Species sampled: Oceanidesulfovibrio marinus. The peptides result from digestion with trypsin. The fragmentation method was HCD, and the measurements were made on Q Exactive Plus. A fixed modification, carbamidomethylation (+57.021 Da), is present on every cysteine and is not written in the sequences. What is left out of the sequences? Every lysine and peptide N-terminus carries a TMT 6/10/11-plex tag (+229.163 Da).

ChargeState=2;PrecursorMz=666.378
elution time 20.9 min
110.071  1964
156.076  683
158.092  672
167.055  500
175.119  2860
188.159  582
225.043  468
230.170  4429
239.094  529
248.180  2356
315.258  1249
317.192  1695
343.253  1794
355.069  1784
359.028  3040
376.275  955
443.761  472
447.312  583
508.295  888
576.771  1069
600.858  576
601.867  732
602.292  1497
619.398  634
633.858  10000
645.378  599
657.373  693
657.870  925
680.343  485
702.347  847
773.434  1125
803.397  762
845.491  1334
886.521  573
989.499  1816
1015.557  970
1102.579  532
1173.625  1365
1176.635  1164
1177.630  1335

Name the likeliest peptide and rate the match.
  ISSQQIEAAR (prob. 0.99)

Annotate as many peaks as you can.
ion	m/z
y1-NH3+	158.092
y1+	175.119
tag ion	230.170
a1+	315.258
y3+	317.192
b1+	343.253
b4+	645.378
prec-H2O++	657.373
prec-NH3++	657.870
b5+	773.434
b6+	886.521
y9+	989.499
b7+	1015.557